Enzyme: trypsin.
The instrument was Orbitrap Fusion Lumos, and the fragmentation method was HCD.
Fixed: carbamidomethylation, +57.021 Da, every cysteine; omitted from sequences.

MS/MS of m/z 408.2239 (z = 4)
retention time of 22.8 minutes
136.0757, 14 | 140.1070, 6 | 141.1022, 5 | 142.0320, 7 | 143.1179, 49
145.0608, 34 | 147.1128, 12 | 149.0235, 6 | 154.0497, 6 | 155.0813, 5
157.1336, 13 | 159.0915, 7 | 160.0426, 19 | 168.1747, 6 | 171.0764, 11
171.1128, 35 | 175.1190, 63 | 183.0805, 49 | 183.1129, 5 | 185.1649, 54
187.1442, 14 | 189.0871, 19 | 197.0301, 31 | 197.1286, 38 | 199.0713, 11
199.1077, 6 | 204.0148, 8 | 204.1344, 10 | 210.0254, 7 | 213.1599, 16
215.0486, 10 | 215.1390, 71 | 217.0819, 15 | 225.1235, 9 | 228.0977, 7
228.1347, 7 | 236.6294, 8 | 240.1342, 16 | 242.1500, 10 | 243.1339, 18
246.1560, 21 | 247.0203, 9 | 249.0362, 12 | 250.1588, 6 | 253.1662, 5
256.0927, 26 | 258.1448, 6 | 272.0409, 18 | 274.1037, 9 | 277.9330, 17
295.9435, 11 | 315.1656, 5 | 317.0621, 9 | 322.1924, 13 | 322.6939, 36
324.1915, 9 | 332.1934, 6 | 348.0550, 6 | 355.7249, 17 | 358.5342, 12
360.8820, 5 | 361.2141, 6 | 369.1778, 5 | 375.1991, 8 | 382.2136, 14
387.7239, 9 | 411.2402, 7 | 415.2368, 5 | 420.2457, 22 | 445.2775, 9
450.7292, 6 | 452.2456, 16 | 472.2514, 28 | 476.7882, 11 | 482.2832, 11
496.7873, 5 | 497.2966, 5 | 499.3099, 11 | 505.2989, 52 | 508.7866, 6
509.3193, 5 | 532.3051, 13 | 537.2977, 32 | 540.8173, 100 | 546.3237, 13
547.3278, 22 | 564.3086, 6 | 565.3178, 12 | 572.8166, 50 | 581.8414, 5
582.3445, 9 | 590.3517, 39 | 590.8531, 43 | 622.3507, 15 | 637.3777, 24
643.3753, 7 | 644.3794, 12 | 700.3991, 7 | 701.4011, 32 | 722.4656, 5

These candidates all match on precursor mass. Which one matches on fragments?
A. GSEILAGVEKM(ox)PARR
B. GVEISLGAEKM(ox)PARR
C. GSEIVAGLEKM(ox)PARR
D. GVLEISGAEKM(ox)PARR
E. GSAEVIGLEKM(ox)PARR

C, GSEIVAGLEKM(ox)PARR.

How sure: 0.99
Peak assignments:
  175.1190 y1 +R
  499.3099 y4 +PAR
  250.1588 y4^2
  387.7239 y6^2 +KM(ox)
  452.2456 y7^2 +E
  508.7866 y8^2 +L
  537.2977 y9^2 +G
  358.5342 y9^3
  572.8166 y10^2 +A
  382.2136 y10^3
  622.3507 y11^2 +V
  415.2368 y11^3
  145.0608 b2 +GS
  274.1037 b3 +E
  482.2832 y4-NH3
  582.3445 y5-CH4SO
  315.1656 y5-NH3^2
  355.7249 y6-CH4SO^2
  420.2457 y7-CH4SO^2
  476.7882 y8-CH4SO^2
  505.2989 y9-CH4SO^2
  540.8173 y10-CH4SO^2
  564.3086 y10-NH3^2
  590.3517 y11-CH4SO^2
  256.0927 b3-H2O
  369.1778 b4-H2O
  228.1347 int. VAG
  242.1500 int. AGL
  590.8531 y11-CH4SO^2 M+1